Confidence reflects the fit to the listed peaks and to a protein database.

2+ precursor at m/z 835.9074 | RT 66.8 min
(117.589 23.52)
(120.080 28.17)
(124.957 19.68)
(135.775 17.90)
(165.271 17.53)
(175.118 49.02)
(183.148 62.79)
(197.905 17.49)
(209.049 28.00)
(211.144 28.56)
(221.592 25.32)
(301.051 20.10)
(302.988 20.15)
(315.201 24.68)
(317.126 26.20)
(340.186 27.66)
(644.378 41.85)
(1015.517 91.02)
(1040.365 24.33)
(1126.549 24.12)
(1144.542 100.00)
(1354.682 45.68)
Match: MANPIEGAQDIVQER
Chance of being right: 0.90
Elemental formula: C69H115N21O25S | Protein: Lipoprotein (NITMOv2_0150, A0A0K2G6N3) | Residues: 80-94 | Protein's organism: Nitrospira moscoviensis | Measured neutral mass: 1669.800 Da | Residues the ladder does not order: M1-N3, P4-I5, G7-D10, I11-E14
Labelled peaks:
- 175.118: y1
- 183.148: internal PI-CO
- 211.144: internal PI
- 317.126: b3
- 340.186: internal PIE
- 644.378: y5
- 1015.517: y9
- 1126.549: y10-H2O
- 1144.542: y10
- 1354.682: y12

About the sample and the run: The material is from Nitrospira moscoviensis. Experimental condition: run type: fraction series; strain: M-1; genome: NZ_CP011801.1; material: cells; medium: NOB mineral salts medium with nitrite; setting: membrane bioreactor, steady state; extract: soluble protein fraction, high pH reversed-phase fractionated; fraction: high pH fraction 3. Digested with trypsin. Spectra from Q Exactive.